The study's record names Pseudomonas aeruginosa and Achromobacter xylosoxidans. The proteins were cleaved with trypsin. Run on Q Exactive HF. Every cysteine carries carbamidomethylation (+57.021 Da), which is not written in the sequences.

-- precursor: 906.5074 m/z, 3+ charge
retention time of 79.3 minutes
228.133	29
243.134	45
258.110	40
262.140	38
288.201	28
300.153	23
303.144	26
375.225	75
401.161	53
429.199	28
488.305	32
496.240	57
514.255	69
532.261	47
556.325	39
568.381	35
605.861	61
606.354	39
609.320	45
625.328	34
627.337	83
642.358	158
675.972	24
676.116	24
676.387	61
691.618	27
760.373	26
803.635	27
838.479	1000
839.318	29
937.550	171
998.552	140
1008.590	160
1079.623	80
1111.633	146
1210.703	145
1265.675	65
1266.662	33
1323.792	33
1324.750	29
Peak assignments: y2 (288.201), y5 (642.358), y7 (838.479), y8 (937.550), y9 (1008.590), y10 (1079.623), y12 (1265.675), b2 (228.133), b5 (568.381), b9 (998.552), b10 (1111.633), b10 2+ (556.325), b11 (1210.703), b11 2+ (605.861), b12 (1323.792), y5-NH3 (625.328), int(IE) (243.134), int(QE) (258.110), int(IEGE) (429.199)
Leading candidate: LNIKVESDVLVIEGEAAVPVPQELR
P(correct): 99%
PTMs: none; Elemental formula: C121H205N31O39; Calculated monoisotopic mass: 2716.5011 Da; Mass error: -0.3 ppm; Neutral mass: 2716.500 Da